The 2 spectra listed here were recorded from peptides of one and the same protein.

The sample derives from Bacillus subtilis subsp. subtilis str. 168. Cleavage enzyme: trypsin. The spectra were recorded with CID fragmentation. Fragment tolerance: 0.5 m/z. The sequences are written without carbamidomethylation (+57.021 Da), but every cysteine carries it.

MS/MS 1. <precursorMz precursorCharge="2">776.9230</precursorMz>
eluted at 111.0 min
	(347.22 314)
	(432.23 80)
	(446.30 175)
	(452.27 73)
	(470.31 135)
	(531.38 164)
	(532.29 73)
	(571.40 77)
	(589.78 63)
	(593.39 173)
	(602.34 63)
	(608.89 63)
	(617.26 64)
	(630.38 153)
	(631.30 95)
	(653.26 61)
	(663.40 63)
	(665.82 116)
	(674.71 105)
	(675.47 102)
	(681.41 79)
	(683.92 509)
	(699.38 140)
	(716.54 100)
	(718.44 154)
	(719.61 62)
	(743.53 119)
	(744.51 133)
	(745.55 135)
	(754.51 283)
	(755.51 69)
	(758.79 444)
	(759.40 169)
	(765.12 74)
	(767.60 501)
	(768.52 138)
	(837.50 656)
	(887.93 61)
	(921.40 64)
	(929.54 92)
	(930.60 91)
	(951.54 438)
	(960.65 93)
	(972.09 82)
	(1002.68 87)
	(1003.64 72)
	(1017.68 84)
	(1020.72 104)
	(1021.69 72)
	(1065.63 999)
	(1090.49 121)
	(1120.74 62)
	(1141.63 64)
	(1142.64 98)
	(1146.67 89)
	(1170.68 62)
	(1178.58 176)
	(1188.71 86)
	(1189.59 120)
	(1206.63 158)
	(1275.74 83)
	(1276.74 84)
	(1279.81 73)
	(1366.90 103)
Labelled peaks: y3 347.22; y4 446.30; b5-H2O 470.31; y10²⁺ 589.78; y5 593.39; b6 602.34; y12²⁺ 683.92; b7-NH3 699.38; prec-H2O²⁺ 767.60; y7 837.50; y8 951.54; y9 1065.63; b10-NH3 1090.49; y10 1178.58; b11-H2O 1188.71; b11-NH3 1189.59; b11 1206.63; b12-H2O 1275.74; y11 1279.81
Putative peptide: SVSTLNNPFFVSLK (99%)

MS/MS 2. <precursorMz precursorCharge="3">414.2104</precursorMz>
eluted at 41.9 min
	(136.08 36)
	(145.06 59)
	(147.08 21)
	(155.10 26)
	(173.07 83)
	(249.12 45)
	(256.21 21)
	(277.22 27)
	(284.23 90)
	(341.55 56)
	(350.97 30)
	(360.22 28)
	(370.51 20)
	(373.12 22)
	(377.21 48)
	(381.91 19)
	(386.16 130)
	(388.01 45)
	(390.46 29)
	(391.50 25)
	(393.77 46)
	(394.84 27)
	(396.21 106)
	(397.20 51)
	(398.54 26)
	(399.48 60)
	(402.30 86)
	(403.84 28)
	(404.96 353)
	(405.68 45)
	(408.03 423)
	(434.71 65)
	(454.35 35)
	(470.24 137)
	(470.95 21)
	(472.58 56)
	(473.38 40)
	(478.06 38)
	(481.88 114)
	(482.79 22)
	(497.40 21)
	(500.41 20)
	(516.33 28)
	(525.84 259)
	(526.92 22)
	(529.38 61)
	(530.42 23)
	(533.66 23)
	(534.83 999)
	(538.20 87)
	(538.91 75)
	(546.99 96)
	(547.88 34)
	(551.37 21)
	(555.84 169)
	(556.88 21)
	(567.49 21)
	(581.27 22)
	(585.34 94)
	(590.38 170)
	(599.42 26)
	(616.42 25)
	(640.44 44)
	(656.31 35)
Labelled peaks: y1 147.08; b2 173.07; b4 373.12; prec-H2O³⁺ 408.03; y4 454.35; y9²⁺ 470.24; y10-H2O²⁺ 525.84; y10²⁺ 534.83; y5 567.49; y11²⁺ 585.34
Putative peptide: ATEAADDILHGK (99%)

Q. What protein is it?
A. Ribose import binding protein RbsB (rbsB, P36949).

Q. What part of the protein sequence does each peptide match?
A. SVSTLNNPFFVSLK (43-56), ATEAADDILHGK (278-289).

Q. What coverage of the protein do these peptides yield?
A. 9% of the protein: 26 of 305 residues.